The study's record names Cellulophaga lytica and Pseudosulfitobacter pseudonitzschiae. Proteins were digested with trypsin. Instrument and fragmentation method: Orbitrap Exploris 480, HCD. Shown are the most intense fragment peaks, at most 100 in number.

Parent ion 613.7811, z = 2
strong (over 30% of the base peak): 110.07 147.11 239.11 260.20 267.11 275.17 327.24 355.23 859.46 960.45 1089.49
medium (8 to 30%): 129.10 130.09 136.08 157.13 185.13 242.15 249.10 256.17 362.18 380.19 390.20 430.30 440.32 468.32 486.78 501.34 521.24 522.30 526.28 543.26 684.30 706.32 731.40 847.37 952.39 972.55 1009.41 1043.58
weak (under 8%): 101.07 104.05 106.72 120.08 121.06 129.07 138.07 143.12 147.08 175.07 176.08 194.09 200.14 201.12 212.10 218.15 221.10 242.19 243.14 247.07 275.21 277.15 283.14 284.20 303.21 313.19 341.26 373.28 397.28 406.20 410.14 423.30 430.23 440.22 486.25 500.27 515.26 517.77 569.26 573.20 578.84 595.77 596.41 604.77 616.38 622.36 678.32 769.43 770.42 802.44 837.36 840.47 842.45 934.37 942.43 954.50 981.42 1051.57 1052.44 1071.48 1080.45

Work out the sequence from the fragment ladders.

Given a precursor m/z of 613.7811 and a charge of 2+, the neutral mass equals 1225.548 Da.

We read the y series from the C-terminus, starting from water plus a proton (19.018):
y1 147.11: +128.09 = K
y2 218.15: +71.04 = A
y3 275.17: +57.02 = G
y4 390.20: +115.03 = D
y5 521.24: +131.04 = M
y6 684.30: +163.06 = Y
y7 847.37: +163.07 = Y
y8 960.45: +113.08 = L/I
y9 1089.49: +129.04 = E
Remainder from the last y ion to MH+: 137.06 = H

b ions: N-terminus first, starting mass one proton (1.007):
b2 267.11: +266.10 = perhaps E + H (order unknown)
b3 380.19: +113.08 = L/I
b4 543.26: +163.07 = Y
b5 706.32: +163.06 = Y
b6 837.36: +131.04 = M
b7 952.39: +115.03 = D
b8 1009.41: +57.02 = G
b9 1080.45: +71.04 = A
Last b ion to whole peptide (MH+, less water): 128.09 = K

With a calculated mass of 1225.544 Da, HELYYMDGAK is the matched peptide. These steps cannot tell L from I.

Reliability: firm, 99%
Fragment assignments:
101.07 int GA-CO
104.05 M immonium
110.07 H immonium
129.07 int GA
129.10 y1-H2O
130.09 y1-NH3
136.08 Y immonium
147.11 y1
200.14 y2-H2O
201.12 y2-NH3
218.15 y2
239.11 a2
243.14 int EL
247.07 int MD
249.10 b2-H2O
267.11 b2
275.17 y3
277.15 int LY
362.18 b3-H2O
380.19 b3
390.20 y4
406.20 int ELY
410.14 int YMD
440.22 int LYY
515.26 a4
521.24 y5
543.26 b4
569.26 int ELYY
573.20 int YYMD
604.77 precursor-H2O^2+
678.32 a5
684.30 y6
706.32 b5
837.36 b6
847.37 y7
934.37 b7-H2O
942.43 y8-H2O
952.39 b7
960.45 y8
981.42 a8
1009.41 b8
1071.48 y9-H2O
1080.45 b9
1089.49 y9